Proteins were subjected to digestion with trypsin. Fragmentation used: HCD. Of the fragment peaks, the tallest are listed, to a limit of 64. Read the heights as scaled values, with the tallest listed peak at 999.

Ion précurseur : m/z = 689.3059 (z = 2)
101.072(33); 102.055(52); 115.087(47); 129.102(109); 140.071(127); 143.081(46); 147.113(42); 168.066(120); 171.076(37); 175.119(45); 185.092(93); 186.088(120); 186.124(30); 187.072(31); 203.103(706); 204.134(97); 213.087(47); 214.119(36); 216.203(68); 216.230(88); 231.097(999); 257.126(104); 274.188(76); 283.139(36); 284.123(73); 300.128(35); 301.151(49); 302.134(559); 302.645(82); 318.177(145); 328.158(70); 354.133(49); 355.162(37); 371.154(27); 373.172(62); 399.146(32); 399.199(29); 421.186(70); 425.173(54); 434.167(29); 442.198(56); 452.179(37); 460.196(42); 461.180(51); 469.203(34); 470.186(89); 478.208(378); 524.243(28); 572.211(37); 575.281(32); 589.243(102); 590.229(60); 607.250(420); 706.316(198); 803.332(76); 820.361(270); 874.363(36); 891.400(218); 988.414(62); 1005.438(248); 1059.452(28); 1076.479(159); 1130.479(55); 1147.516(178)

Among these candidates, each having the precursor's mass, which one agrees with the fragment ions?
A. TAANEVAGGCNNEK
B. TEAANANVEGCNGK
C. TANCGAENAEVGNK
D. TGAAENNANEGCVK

B, that is, TEAANANVEGCNGK.

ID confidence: almost certain, 99%
Annotation: imm E (102.055), int AA-CO (115.087), y1-H2O (129.102), int AA (143.081), y1 (147.113), int AN (186.088), y2-H2O (186.124), int EG (187.072), a2 (203.103), y2 (204.134), b2-H2O (213.087), int NV (214.119), b2 (231.097), int AAN (257.126), b3-H2O (284.123), int NAN (300.128), y3-NH3 (301.151), b3 (302.134), y3 (318.177), b4-H2O (355.162), b4 (373.172), int NANV (399.199), y4 (421.186), y5-NH3 (461.180), b5-H2O (469.203), b5-NH3 (470.186), y5 (478.208), y6-H2O (589.243), y6-NH3 (590.229), y6 (607.250), y7 (706.316), y8-NH3 (803.332), y8 (820.361), y9 (891.400), y10-NH3 (988.414), y10 (1005.438), y11-NH3 (1059.452), y11 (1076.479), y12-NH3 (1130.479), y12 (1147.516)